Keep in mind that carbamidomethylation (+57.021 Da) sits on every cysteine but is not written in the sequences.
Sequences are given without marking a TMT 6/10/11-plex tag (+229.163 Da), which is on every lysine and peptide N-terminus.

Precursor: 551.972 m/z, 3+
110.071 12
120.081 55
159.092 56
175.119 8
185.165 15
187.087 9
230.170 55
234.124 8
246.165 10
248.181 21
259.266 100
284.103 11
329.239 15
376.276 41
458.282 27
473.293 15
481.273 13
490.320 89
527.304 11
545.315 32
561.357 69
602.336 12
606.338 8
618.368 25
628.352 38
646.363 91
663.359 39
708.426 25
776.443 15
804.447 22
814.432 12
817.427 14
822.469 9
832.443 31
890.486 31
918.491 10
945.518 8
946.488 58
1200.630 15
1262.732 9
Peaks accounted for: 376.276 is y1 +K, 490.320 is y2 +N, 561.357 is y3 +A, 708.426 is y4 +F, 822.469 is y5 +N, 329.239 is b1 +V, 458.282 is b2 +E, 545.315 is b3 +S, 646.363 is b4 +T, 832.443 is b5 +W, 946.488 is b6 +N, 473.293 is y2-17, 527.304 is b3-18, 628.352 is b4-18, 814.432 is b5-18, 618.368 is a4, 804.447 is a5, 918.491 is a6, 120.081 is imm. F, 159.092 is imm. W, 230.170 is tag ion
Candidates, best first: {"VESTWNFANK": "99%"}
Mods: only the fixed ones
Calculated mass: 1652.8928 Da
Bonds covered: 9 of 9
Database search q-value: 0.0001
Source protein: Valine--tRNA ligase (valS, Q05873)
Position in protein: 569-578
Organism: Bacillus subtilis
Stretches of unproven order: none

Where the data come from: The sample under study is from Bacillus subtilis PY79. Conditions of this sample: strain: PY79; material: mature spores; extract: high pH reversed-phase peptide fraction; fraction: 6. The sample was digested using trypsin. The measurements were made on Orbitrap Fusion.